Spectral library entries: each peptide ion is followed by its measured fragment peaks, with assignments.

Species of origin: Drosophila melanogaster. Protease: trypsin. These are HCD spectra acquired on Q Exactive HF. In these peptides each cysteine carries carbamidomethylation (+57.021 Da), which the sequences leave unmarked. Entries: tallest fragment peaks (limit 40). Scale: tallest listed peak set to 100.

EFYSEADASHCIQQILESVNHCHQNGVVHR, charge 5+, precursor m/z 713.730
249.123; 61 = a2
251.103; 17 = internal YS
259.107; 11 = b2-H2O
277.118; 18 = b2
312.176; 10 = y2
411.244; 14 = y3
422.170; 9 = b3-H2O
491.193; 11
509.201; 10 = b4-H2O
567.333; 14 = y5
595.954; 12 = y15^3+
614.257; 12
622.295; 17 = y10^2+
679.312; 18 = y11^2+
681.380; 23 = y6
728.851; 15 = y12^2+
764.355; 9
772.366; 41 = y13^2+
809.447; 9 = y7
827.884; 24 = y14-H2O^2+
828.383; 29 = y14-NH3^2+
836.891; 65 = y14^2+
883.368; 10
884.929; 18 = y15-NH3^2+
885.412; 15
893.432; 100 = y15^2+
946.492; 18 = y8
947.114; 10
949.980; 22 = y16^2+
950.478; 29 = y16^2+ M+1
970.456; 10 = y25^3+
971.129; 9
971.420; 11
1005.489; 13 = y17-NH3^2+
1011.436; 12 = b17^2+
1012.432; 13
1014.499; 11
1099.453; 12
1106.514; 17 = y9
1227.507; 13
Assignment confidence: 99%

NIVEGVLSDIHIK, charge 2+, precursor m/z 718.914
110.072; 9 = H immonium
120.081; 15
129.103; 9 = y1-H2O
130.086; 7 = y1-NH3
147.113; 10 = y1
155.118; 8
157.133; 17
169.134; 8
183.113; 10 = internal LS-H2O
185.129; 11
197.128; 4
200.139; 100 = a2
201.123; 19 = internal LS
215.139; 8
228.134; 61 = b2
229.117; 17 = internal VE
233.165; 10
242.150; 11
251.150; 8 = internal IH
286.138; 9 = internal VEG
327.204; 20 = b3
397.256; 20 = y3
510.339; 11 = y4
566.295; 7
625.367; 7 = y5
712.400; 14 = y6
825.485; 22 = y7
835.459; 7
851.417; 9
878.443; 8
895.478; 10
964.511; 7
981.575; 30 = y9
991.531; 4
1040.542; 11
1092.606; 8 = y10-H2O
1110.612; 27 = y10
1177.589; 8
1209.688; 24 = y11
1251.640; 8
Assignment confidence: 90%

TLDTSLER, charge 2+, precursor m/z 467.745
70.066; 9
72.081; 64
74.061; 10 = a1
84.045; 14 = E-H2O immonium
86.097; 54 = L/I immonium
101.071; 10
102.055; 12 = E immonium
113.072; 3
129.066; 3
129.102; 3
136.076; 13
143.117; 6
175.119; 26 = y1
187.144; 100 = a2
201.124; 43
213.087; 7
215.139; 12 = b2
217.083; 3
218.629; 42
229.118; 20
231.098; 8
241.081; 3
243.637; 3 = y4-H2O^2+
259.092; 3
260.138; 7
274.187; 61
286.138; 12
287.136; 3 = y2-NH3
354.164; 6
391.194; 19
486.267; 13 = y4-H2O
504.279; 11 = y4
561.299; 24
605.324; 20 = y5
645.357; 3
674.384; 9
702.340; 3 = y6-H2O
706.350; 24
720.351; 32 = y6
835.390; 3
Assignment confidence: 95%

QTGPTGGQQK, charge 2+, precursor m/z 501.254
70.066; 90 = P immonium
72.082; 19
84.045; 46 = Q-NH3 immonium
84.081; 86 = K-NH3 immonium
101.072; 46 = a1
127.087; 15 = internal GP-CO
129.103; 92 = y1-H2O
130.087; 24 = y1-NH3
140.071; 34
147.113; 41 = y1
155.081; 17 = internal GP
171.113; 23
184.108; 32
185.093; 43
195.077; 22
202.120; 23 = a2
212.103; 44 = b2-H2O
213.087; 29 = b2-NH3
219.224; 59
230.114; 37 = b2
238.119; 16
240.135; 20
257.161; 15 = y2-H2O
258.143; 22 = y2-NH3
275.172; 17 = y2
358.190; 53 = y7^2+
377.697; 15 = y8-H2O^2+
450.199; 15
460.253; 23 = y4
483.243; 18
483.738; 26
492.249; 99 = prec-H2O^2+
517.274; 100 = y5
618.321; 56 = y6
709.327; 19 = b8-H2O
715.372; 36 = y7
747.362; 46
772.396; 90 = y8
773.389; 29
875.424; 32
Assignment confidence: 99%

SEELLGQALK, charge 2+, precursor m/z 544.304
84.045; 15 = E-H2O immonium
84.081; 28 = K-NH3 immonium
86.097; 100 = L/I immonium
101.071; 17 = Q immonium
110.072; 25
120.081; 26
126.055; 12
129.102; 32 = y1-H2O
130.087; 18 = y1-NH3
147.113; 32 = y1
154.050; 13
171.076; 12
171.113; 33 = internal LG
173.129; 11
181.097; 13
189.087; 68 = a2
199.107; 15
199.145; 12
201.124; 43
217.082; 74 = b2
229.119; 15
233.165; 14
242.150; 12
257.124; 15 = internal GQA
331.235; 18 = y3
344.125; 26
346.125; 35 = b3
369.224; 17
370.209; 13 = internal LGQA
387.166; 15
403.208; 20
516.315; 52 = y5
629.399; 44 = y6
674.354; 49
698.384; 15
742.482; 21 = y7
818.438; 23
871.524; 29 = y8
890.425; 13
991.474; 12
Assignment confidence: 99%